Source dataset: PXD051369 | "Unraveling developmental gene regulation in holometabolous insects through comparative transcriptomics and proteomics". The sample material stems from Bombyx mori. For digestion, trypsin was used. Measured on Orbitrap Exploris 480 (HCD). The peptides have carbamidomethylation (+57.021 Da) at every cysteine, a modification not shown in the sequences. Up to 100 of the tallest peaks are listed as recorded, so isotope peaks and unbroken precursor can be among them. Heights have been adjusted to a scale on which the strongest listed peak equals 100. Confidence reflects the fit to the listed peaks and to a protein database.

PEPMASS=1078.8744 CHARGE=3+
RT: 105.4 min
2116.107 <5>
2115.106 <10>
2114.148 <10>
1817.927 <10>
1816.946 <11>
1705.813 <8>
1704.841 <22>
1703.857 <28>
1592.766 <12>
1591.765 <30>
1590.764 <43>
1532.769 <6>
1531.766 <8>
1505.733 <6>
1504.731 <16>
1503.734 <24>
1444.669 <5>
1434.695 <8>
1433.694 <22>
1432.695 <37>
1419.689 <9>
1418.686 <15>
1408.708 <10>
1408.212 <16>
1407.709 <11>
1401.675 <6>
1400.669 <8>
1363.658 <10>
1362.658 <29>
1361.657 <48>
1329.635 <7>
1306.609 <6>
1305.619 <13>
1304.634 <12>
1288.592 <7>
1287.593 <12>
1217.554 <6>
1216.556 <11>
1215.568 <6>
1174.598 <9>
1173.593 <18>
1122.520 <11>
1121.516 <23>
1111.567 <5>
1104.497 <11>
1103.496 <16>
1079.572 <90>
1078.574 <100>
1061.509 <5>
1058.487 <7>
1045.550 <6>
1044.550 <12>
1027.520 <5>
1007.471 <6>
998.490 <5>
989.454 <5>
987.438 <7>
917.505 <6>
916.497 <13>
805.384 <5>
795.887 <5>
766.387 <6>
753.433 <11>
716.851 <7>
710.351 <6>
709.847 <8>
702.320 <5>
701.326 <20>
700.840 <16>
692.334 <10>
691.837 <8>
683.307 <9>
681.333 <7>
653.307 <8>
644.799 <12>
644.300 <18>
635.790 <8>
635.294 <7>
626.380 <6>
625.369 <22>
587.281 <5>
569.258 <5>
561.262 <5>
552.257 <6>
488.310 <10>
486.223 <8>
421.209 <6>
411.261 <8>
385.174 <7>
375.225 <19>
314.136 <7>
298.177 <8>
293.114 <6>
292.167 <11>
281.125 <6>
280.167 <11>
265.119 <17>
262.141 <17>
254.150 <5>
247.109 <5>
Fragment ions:
262.141  y2 +DK
375.225  y3 +L
488.310  y4 +I
625.369  y5 +H
753.433  y6 +Q
916.497  y7 +Y
1044.550  y8 +Q
1173.593  y9 +E
1304.634  y10 +M
1361.657  y11 +G
681.333  y11++
1432.695  y12 +A
716.851  y12++
1503.734  y13 +A
1590.764  y14 +S
795.887  y14++
1703.857  y15 +L
1816.946  y16 +I
1407.709  y26++
293.114  b2 +EY
421.209  b3 +K
805.384  b7
1007.471  b9 +TT
1121.516  b10 +N
561.262  b10++
653.307  b12++ +PS
1418.686  b13 +L
709.847  b13++
1531.766  b14 +I
766.387  b14++
1027.520  y8-NH3
989.454  b9-H2O
1103.496  b10-H2O
552.257  b10-H2O++
1287.593  b12-H2O
644.300  b12-H2O++
1400.669  b13-H2O
700.840  b13-H2O++
701.326  b13-NH3++
265.119  a2
280.167  PSL-H2O internal
292.167  YK internal
298.177  PSL internal
314.136  PTD internal
385.174  PTDA internal
411.261  PSLI internal
486.223  PTDAT internal
644.799  b12-H2O++ 13C
710.351  b13++ 13C
917.505  y7 13C
1045.550  y8 13C
1104.497  b10-H2O 13C
1122.520  b10 13C
1174.598  y9 13C
1288.592  b12-H2O 13C
1362.658  y11 13C
1363.658  y11 13C2
1401.675  b13-H2O 13C
1408.212  y26++ 13C
1408.708  y26++ 13C2
1419.689  b13 13C
1433.694  y12 13C
1434.695  y12 13C2
1504.731  y13 13C
1505.733  y13 13C2
1532.769  b14 13C
1591.765  y14 13C
1592.766  y14 13C2
Match: EYKPTDATTNPSLILSAAGMEQYQHILDK (prob. 0.99)
Modifications: none
Share of listed intensity explained: 68%
Backbone bonds with an ion: 21 of 28
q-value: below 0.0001
Residues the ladder does not order: E1-Y2, P4-A7, P11-S12, D28-K29